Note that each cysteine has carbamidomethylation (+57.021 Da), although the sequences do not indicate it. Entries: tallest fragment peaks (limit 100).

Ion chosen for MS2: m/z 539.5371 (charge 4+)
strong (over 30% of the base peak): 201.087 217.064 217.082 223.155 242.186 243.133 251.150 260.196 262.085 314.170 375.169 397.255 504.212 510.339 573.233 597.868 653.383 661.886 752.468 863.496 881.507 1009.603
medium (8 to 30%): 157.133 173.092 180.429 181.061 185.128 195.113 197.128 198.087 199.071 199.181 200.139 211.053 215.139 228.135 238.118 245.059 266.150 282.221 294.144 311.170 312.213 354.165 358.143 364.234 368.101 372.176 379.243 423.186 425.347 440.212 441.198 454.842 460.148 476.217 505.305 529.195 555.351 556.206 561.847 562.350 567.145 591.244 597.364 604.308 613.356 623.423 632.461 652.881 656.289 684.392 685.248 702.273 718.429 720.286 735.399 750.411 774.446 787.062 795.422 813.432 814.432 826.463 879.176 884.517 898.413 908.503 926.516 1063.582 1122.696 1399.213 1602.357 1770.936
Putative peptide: M[Oxidation]NLESEIEALKEELIHLK [99%]
Precursor mass error: -2.3 ppm
Explained intensity: 73%
From protein: Keratin 18a, tandem duplicate 1 (LOC127377292, A0A8P4KAR8)
Neutral mass: 2154.119 Da
Peak identities:
internal AL-CO: 157.133
internal EA-CO: 173.092
internal AL: 185.128
b(2)-CH4SO: 198.087
internal ES-H2O: 199.071
internal NL-CO: 200.139
internal EA: 201.087
internal LE-CO: 215.139
internal ES: 217.082
internal IH-CO: 223.155
internal NL: 228.135
y(2)-H2O: 242.186
internal LE: 243.133
b(2)-NH3: 245.059
internal IH: 251.150
y(2): 260.196
b(2): 262.085
b(3)-CH4SO: 311.170
y(5)++: 312.213
internal IEA: 314.170
internal EIE-H2O: 354.165
b(3)-NH3: 358.143
internal LIH: 364.234
internal EIE: 372.176
b(3): 375.169
y(3)-H2O: 379.243
y(3): 397.255
b(4)-CH4SO: 440.212
a(4): 476.217
b(4): 504.212
y(8)++: 505.305
y(4): 510.339
y(9)++: 561.847
b(5)-H2O: 573.233
b(5): 591.244
y(10)++: 597.364
y(10)++ M+1: 597.868
y(5): 623.423
y(11)-H2O++: 652.881
b(6)-CH4SO: 656.289
y(11)++: 661.886
b(6)-H2O: 702.273
y(12)++: 718.429
b(6): 720.286
y(6): 752.468
y(14)++: 826.463
y(7)-H2O: 863.496
y(7): 881.507
b(8)-CH4SO: 898.413
y(8): 1009.603
y(9): 1122.696

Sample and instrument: The sample was prepared from Dicentrarchus labrax. Recorded for this sample: material: liver; time: 85 days of feeding. Enzymatic digestion was performed using trypsin. Analysis was carried out on Q Exactive.